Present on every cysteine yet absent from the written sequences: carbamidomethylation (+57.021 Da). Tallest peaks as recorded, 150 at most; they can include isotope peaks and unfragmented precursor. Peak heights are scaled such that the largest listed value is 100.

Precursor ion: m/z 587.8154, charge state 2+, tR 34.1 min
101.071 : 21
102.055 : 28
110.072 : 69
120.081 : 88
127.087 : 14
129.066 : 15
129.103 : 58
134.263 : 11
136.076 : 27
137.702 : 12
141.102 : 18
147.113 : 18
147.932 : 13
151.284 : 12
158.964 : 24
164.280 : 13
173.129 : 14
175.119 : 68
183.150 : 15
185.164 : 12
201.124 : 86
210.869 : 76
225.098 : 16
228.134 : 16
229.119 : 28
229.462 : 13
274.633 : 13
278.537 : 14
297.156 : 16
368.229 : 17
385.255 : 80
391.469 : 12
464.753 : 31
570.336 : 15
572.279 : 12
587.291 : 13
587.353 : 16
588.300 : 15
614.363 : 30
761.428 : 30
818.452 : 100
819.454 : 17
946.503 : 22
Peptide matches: {"VEQGFTQPLR": "99%"}
Modifications: none; Elemental formula: C52H83N15O16; Intensity explained: 52%; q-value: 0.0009; Precursor neutral mass: 1173.616 Da; Order taken from the database: V1-E2, T6-Q7, P8-L9
What each peak is:
175.119: y1
385.255: y3
614.363: y5
761.428: y6
818.452: y7
946.503: y8
229.119: b2
368.229: y3-NH3
464.753: y8-H2O++
201.124: a2
101.071: Imm-Q
102.055: Imm-E
120.081: Imm-F
819.454: y7 13C

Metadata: The material is from Homo sapiens. The sample: material: brain microvessels; extract: tryptic peptides (FASP). Digestion protease: trypsin. Recorded with HCD fragmentation (instrument: Q Exactive HF).